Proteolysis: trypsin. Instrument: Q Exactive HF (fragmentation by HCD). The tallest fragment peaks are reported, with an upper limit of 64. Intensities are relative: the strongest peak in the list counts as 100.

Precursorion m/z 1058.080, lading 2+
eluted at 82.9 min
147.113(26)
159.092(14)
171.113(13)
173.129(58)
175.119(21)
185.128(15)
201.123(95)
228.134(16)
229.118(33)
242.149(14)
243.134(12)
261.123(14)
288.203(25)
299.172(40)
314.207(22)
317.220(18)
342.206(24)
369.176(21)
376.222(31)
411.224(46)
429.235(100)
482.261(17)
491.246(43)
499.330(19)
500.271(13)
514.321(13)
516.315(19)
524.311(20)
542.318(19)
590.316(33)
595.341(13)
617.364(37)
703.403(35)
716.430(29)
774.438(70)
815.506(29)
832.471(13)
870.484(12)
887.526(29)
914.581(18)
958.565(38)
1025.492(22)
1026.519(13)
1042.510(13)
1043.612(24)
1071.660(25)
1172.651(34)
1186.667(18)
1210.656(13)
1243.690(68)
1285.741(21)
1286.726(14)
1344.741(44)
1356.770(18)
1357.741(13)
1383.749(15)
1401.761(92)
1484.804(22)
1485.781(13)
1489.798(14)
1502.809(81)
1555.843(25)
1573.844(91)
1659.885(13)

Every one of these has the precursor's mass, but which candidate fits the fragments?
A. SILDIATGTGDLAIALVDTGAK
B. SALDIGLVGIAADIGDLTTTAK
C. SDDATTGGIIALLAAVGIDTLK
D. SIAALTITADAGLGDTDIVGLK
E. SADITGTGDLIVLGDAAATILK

A, namely SILDIATGTGDLAIALVDTGAK. How many b and y ions does each candidate match? 18 for A, 2 for B, 2 for C, 4 for D and 2 for E.

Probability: 99%
Fragment annotation: 147.11 y1; 173.13 a2; 185.13 internal IA; 201.12 b2; 229.12 internal LD; 314.21 b3; 376.22 y4; 411.22 b4-H2O; 429.24 b4; 491.25 y5; 514.32 a5; 524.31 b5-H2O; 542.32 b5; 590.32 y6; 595.34 b6-H2O; 703.40 y7; 774.44 y8; 887.53 y9; 958.57 y10; 1026.52 b11-H2O; 1186.67 y12; 1243.69 y13; 1344.74 y14; 1383.75 y15-H2O; 1401.76 y15; 1484.80 y16-H2O; 1485.78 y16-NH3; 1502.81 y16; 1555.84 y17-H2O; 1573.84 y17